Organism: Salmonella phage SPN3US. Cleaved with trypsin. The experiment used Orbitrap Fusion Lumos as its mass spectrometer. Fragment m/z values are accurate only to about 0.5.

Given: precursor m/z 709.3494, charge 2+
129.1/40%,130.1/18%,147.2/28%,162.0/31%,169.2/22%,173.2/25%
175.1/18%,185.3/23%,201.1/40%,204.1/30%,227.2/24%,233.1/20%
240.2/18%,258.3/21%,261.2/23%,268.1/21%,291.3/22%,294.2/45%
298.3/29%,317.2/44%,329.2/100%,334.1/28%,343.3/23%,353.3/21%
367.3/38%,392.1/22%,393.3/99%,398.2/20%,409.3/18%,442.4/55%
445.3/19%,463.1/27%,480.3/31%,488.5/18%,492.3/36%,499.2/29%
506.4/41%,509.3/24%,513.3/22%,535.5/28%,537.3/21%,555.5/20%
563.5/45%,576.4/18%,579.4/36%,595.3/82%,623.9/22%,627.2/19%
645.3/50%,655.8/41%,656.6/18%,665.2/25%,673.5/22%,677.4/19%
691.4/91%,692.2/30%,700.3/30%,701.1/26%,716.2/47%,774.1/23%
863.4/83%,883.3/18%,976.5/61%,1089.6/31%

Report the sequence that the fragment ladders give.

With a charge of 2+, the precursor at m/z 709.3494 amounts to 1416.684 Da as a neutral molecule.

The y series goes from the C-terminus, and its starting value is water plus a proton (19.018):
y1 147.2: +128.2 = K/Q
y2 204.1: +56.9 = G
y3 291.3: +87.2 = S
y5 579.4: +288.1 = possibly C(+57.02) + K/Q
y6 716.2: +136.8 = H
y7 863.4: +147.2 = F
y8 976.5: +113.1 = L/I
y9 1089.6: +113.1 = L/I
Subtract the last y ion from the whole peptide (MH+): 328.1 = an unresolved gap

b series, read from the N-terminus, starting from a proton (1.007):
b2 201.1: +200.1 = possibly A + E, or L/I + S, or T + V
b3 329.2: +128.1 = K/Q
b4 442.4: +113.2 = L/I

Sequence with mass gaps: [200.1](K/Q)LLFH[288.1]SG(K/Q). Leu and Ile weigh the same, so both are written L.

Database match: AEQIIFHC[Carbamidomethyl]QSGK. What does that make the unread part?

200.1 Da is AE, whose residues add up to 200.080.
288.1 Da is C[Carbamidomethyl]Q, whose residues add up to 288.089.
Its calculated mass is 1416.682 Da, and the precursor gives 1416.684.

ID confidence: 99%
Fragment assignments: 129.1 y(1)-H2O+, 147.2 y(1)+, 173.2 a(2)+, 201.1 b(2)+, 204.1 y(2)+, 291.3 y(3)+, 329.2 b(3)+, 442.4 b(4)+, 537.3 b(5)-H2O+, 579.4 y(5)+, 700.3 p-H2O++, 716.2 y(6)+, 863.4 y(7)+, 976.5 y(8)+, 1089.6 y(9)+